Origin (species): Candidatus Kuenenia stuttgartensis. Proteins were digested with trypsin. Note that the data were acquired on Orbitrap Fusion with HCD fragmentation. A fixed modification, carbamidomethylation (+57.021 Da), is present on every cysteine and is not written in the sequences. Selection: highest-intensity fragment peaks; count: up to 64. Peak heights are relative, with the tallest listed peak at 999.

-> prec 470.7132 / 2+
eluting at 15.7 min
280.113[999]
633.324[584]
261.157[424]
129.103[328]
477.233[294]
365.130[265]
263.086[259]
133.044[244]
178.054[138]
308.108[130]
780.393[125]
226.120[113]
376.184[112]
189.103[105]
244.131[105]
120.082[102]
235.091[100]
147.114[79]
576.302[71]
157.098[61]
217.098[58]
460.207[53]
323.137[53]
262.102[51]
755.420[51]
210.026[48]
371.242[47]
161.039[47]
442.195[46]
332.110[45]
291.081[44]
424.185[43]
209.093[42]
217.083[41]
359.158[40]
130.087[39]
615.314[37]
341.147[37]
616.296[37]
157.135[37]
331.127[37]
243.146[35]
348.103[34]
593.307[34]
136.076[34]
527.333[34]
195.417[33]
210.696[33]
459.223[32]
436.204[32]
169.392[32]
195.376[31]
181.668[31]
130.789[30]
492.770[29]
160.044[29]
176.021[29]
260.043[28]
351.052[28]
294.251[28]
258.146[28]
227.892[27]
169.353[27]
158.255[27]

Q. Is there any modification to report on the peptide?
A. Modifications to report: none.

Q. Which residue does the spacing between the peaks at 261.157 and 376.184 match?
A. The gap amounts to 115.027; the matching residue is aspartate (D) at residue mass 115.027.

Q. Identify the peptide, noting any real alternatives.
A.
  CFGVTDNK	confident

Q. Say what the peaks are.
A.
y1	147.11
y2	261.16
y3	376.18
y4	477.23
y5	576.30
y6	633.32
y7	780.39
b2	308.11
b3	365.13
y1-H2O	129.10
y1-NH3	130.09
y2-H2O	243.15
y2-NH3	244.13
y3-NH3	359.16
y4-H2O	459.22
y4-NH3	460.21
y6-H2O	615.31
y6-NH3	616.30
a1	133.04
a2	280.11
int GV	157.10
int TD	217.08
int GVT	258.15
int TDN	331.13
imm F	120.08

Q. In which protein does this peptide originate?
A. Nitrogen fixation protein NifU (nifU, Q1Q2D7, Kuenenia stuttgartiensis), residues 138 to 145.

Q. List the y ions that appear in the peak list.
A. y1, y2, y3, y4, y5, y6 and y7.

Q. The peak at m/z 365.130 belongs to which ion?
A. The peak at m/z 365.130 belongs to b3, i.e. the first 3 residues (CFG), charge 1+.